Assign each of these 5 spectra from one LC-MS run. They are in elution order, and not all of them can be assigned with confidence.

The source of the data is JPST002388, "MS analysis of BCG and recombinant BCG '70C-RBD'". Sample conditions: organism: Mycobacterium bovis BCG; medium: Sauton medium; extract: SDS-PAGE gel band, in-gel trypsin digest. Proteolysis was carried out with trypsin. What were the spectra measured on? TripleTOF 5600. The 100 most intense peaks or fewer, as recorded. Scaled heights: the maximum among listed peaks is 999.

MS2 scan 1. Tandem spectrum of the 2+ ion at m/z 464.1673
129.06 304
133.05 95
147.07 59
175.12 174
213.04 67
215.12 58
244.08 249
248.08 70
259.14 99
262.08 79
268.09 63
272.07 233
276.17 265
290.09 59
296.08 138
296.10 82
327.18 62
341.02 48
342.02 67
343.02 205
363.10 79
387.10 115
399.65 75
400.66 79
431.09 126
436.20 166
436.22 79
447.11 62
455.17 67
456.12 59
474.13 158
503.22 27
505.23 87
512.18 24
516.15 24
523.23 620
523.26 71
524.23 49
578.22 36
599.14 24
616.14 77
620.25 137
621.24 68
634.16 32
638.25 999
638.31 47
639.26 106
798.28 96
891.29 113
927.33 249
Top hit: not identified

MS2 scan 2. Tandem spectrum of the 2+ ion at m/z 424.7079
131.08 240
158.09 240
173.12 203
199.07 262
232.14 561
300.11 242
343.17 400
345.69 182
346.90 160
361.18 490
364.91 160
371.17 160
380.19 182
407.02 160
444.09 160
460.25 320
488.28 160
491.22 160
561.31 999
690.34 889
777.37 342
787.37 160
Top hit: ASETVEGR - confident
Peak annotations: 131.08 = a2 | 158.09 = y1-NH3 | 232.14 = y2 | 343.17 = y3-H2O | 345.69 = y6^2 | 361.18 = y3 | 380.19 = y7-H2O^2 | 460.25 = y4 | 561.31 = y5 | 690.34 = y6 | 777.37 = y7

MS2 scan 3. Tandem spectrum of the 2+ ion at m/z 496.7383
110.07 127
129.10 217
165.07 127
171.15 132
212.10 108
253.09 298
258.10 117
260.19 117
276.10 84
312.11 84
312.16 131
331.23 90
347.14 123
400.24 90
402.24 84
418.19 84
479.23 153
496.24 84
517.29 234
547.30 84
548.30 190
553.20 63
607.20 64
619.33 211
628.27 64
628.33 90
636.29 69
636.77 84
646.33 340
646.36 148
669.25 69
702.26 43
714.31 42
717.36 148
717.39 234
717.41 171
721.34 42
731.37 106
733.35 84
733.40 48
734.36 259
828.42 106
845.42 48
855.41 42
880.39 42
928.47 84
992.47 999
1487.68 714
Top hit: M[Oxidation]QAEADALK - confident
Peak annotations: 129.10 = y1-H2O | 212.10 = b2-CH4SO | 258.10 = b2-H2O | 260.19 = y2 | 276.10 = b2 | 331.23 = y3 | 347.14 = b3 | 517.29 = y5 | 628.33 = y6-H2O | 646.33 = y6 | 717.39 = y7 | 828.42 = y8-NH3 | 845.42 = y8 | 992.47 = p

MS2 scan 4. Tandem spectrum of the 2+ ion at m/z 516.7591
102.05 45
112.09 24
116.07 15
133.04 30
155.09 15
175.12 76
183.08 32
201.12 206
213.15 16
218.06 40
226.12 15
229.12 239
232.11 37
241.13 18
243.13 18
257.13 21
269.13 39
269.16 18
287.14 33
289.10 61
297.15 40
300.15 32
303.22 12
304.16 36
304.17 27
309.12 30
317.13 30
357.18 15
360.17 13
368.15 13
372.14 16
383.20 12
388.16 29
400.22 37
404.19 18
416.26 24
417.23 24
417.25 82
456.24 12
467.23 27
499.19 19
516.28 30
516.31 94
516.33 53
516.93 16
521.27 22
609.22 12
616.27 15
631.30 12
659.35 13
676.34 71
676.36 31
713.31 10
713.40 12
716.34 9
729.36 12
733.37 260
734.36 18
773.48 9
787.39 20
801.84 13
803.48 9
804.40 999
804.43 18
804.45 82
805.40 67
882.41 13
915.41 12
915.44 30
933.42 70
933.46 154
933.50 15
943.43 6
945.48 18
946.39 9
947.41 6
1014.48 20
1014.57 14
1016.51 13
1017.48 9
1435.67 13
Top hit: VEAGC[Carbamidomethyl]VIER - confident
Peak annotations: 102.05 = imm(E) | 112.09 = imm(R-NH3) | 133.04 = imm(C(cam)) | 175.12 = y1 | 201.12 = a2 | 218.06 = GC[Carbamidomethyl] internal | 229.12 = b2 | 243.13 = IE internal | 287.14 = y2-NH3 | 289.10 = AGC[Carbamidomethyl] internal | 300.15 = b3 | 304.16 = y2 | 317.13 = GC[Carbamidomethyl]V internal | 357.18 = b4 | 388.16 = AGC[Carbamidomethyl]V internal | 400.22 = y3-NH3 | 417.25 = y3 | 467.23 = y8^2 | 499.19 = b5-H2O | 616.27 = b6 | 676.34 = y5 | 716.34 = y6-NH3 | 729.36 = b7 | 733.37 = y6 | 787.39 = y7-NH3 | 804.40 = y7 | 805.40 = y7+i | 915.44 = y8-H2O | 933.46 = y8

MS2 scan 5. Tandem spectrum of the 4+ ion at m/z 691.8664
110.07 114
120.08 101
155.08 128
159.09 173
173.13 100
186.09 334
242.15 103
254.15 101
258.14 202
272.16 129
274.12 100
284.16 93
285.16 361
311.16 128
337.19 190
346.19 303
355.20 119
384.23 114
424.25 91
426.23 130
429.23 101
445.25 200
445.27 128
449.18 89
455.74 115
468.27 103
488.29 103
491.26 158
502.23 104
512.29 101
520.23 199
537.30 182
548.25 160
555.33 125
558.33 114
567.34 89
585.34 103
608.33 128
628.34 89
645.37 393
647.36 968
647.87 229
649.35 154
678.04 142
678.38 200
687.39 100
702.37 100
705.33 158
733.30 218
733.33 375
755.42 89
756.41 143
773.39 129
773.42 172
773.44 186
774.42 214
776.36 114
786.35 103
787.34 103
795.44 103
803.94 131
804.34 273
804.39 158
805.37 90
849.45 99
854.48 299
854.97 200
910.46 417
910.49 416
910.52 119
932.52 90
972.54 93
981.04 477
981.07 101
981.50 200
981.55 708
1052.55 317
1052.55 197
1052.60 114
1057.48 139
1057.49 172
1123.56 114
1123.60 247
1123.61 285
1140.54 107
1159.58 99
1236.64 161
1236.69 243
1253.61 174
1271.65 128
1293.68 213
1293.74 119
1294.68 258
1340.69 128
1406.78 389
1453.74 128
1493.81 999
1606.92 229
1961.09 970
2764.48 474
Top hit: GQVFDWAPGVTLSLGLAAAHQSIVGNR - confident
Peak annotations: 110.07 = imm(H) | 120.08 = imm(F) | 155.08 = PG internal | 186.09 = b2 | 242.15 = GLA internal | 254.15 = PGV internal | 258.14 = GVT internal | 285.16 = b3 | 346.19 = y3 | 355.20 = PGVT internal | 384.23 = IVGN internal | 445.25 = y4 | 449.18 = FDW internal | 455.74 = y8^2 | 468.27 = PGVTL internal | 491.26 = y9^2 | 548.25 = VFDW internal | 558.33 = y5 | 628.34 = y6-NH3 | 645.37 = y6 | 647.36 = y13^2 | 647.87 = y13^2+i | 678.04 = y21^3 | 678.38 = y21^3+i | 687.39 = p-H2O^4 | 705.33 = a6 | 733.33 = b6 | 755.42 = y7-H2O | 756.41 = y7-NH3 | 773.42 = y7 | 776.36 = a7 | 786.35 = b7-H2O | 787.34 = b7-NH3 | 795.44 = y16-NH3^2 | 803.94 = y16^2 | 804.39 = b7 | 854.48 = y17^2 | 854.97 = y17^2+i | 910.49 = y8 | 932.52 = y19^2 | 972.54 = y20-NH3^2 | 981.04 = y20^2 | 981.55 = y9 | 1052.55 = y10 | 1057.49 = b10 | 1123.60 = y11 | 1140.54 = b11-H2O | 1236.69 = y12 | 1253.61 = b12-H2O | 1271.65 = b12 | 1293.68 = y13 | 1294.68 = y13+i | 1340.69 = b13-H2O | 1406.78 = y14 | 1453.74 = b14-H2O | 1493.81 = y15 | 1606.92 = y16 | 1961.09 = y20 | 2764.48 = p